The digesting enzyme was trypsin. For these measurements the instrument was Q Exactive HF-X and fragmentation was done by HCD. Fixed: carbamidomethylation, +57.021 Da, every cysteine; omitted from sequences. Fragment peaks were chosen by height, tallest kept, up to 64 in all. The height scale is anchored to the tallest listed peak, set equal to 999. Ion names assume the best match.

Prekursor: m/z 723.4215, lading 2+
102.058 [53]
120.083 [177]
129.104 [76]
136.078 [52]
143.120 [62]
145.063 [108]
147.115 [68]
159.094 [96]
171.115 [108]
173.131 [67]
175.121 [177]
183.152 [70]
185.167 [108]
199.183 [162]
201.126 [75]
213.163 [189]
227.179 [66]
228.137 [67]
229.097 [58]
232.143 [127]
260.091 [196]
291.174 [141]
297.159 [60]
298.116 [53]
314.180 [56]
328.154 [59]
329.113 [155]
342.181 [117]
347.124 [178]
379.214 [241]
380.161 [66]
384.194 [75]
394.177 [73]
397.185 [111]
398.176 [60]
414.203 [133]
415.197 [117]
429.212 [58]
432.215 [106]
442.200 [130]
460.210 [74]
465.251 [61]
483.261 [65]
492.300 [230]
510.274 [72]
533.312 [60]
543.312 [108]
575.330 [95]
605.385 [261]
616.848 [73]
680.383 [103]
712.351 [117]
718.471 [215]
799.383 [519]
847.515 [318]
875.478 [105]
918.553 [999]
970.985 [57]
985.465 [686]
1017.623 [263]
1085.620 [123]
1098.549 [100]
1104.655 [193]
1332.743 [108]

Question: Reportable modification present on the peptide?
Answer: None to report.

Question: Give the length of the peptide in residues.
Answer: Number of residues: 14.

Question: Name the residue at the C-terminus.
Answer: Arginine, R.

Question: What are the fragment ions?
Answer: y1 +R (175.121), y2 +G (232.143), y3 +F (379.214), y4 +I (492.300), y5 +I (605.385), y6 +I (718.471), y7 +E (847.515), y8 +A (918.553), y9 +V (1017.623), y10 +S (1104.655), y13 +GGN (1332.743), b2 +IG (171.115), b3 +G (228.137), b4 +N (342.181), b5 +S (429.212), b6-H2O (510.274), a2 (143.120), internal II-CO (199.183), internal II (227.179), internal GGN (229.097), immonium E (102.058), immonium F (120.083)

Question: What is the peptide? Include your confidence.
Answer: IGGNSVAEIIIFGR (firm, 99%)
Probably co-isolated: SGDSLWSNFFER, 2+, precursor 722.84. Ions: b2 (145.063), b3 (260.091), b4 (347.124), b5 (460.210), y5 (712.351), y6 (799.383), y7 (985.465), y8 (1098.549)